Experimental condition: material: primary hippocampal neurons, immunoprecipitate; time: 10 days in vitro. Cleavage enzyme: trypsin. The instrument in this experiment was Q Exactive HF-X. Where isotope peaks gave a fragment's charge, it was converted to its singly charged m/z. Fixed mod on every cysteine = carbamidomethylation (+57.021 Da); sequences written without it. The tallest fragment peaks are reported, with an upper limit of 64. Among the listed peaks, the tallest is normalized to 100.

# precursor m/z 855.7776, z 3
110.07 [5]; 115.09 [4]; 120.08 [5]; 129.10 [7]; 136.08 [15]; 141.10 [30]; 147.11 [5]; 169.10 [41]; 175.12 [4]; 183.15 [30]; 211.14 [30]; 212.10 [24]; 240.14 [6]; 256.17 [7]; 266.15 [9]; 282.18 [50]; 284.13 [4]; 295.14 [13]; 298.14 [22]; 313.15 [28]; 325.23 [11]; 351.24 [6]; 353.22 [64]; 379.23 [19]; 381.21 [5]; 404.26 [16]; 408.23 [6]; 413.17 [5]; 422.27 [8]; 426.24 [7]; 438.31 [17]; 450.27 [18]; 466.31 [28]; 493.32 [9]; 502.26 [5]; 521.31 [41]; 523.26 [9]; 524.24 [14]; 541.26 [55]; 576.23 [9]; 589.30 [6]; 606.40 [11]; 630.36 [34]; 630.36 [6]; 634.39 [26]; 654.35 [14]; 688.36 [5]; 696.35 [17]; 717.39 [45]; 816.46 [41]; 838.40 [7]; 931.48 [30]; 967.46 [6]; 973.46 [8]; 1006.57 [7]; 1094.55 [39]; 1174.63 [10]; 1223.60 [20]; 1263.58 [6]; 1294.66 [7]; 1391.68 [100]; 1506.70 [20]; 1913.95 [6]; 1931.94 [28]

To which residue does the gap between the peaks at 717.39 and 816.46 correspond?
Peak-to-peak difference 99.07; matches valine (V), residue mass 99.07.

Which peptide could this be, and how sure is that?
PAPLAALPNTLDPAEYDVSPETRK - 0.99

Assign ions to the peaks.
1391.68 y12
353.22 internal APLA
541.26 internal PNTLD
282.18 internal APL
717.39 y6
521.31 b6
816.46 y7
169.10 b2
1094.55 y9
630.36 y5
141.10 a2
931.48 y8
211.14 internal PL
183.15 internal PL-CO
1931.94 y17
466.31 internal PLAAL
313.15 internal PNT
634.39 b7
212.10 internal PN
298.14 internal PAE
1223.60 y10
1506.70 y13
379.23 b4
450.27 b5
696.35 y12²⁺
404.26 y3
136.08 imm. Y
295.14 internal PNT-H2O
606.40 a7
1174.63 b12
576.23 internal PAEYD
493.32 a6
266.15 b3
422.27 a5
426.24 internal LPNT
256.17 internal LAA
129.10 y1-H2O
351.24 a4
1913.95 y17-H2O
147.11 y1

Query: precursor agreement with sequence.
Referenced to the computed m/z of 855.7780, the error is -0.5 ppm.

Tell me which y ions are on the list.
y1, y3, y5, y6, y7, y8, y9, y10, y12, y13 and y17.